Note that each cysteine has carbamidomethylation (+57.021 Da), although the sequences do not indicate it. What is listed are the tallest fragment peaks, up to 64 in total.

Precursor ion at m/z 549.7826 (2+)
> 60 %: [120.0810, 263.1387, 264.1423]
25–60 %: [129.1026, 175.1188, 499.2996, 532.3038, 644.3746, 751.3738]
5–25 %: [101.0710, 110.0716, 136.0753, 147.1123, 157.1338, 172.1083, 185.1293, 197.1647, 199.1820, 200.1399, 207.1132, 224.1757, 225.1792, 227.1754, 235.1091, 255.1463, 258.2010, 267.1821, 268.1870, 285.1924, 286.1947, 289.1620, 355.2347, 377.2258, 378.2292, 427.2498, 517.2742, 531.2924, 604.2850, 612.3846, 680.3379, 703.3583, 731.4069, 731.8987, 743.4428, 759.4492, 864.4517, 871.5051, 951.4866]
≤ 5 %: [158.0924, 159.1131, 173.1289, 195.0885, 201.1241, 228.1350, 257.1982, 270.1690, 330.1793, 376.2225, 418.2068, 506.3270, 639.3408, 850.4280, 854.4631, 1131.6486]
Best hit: FSIAYNLDR
Confidence: 99%
Runners-up: none in contention
Modifications: none; Chemical formula: C50H75N13O15; Precursor error: +0.1 ppm; Explained intensity: 22%; Bond coverage: 6 of 8; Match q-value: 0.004; Neutral mass: 1097.551 Da
Fragment assignments: 175.1188 y1, 517.2742 y4, 680.3379 y5, 751.3738 y6, 864.4517 y7, 951.4866 y8, 235.1091 b2, 158.0924 y1-NH3, 330.1793 b3-H2O, 207.1132 a2, 120.0810 F immonium, 136.0753 Y immonium

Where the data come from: Peptides were generated by digestion with trypsin. Acquisition instrument: Q Exactive.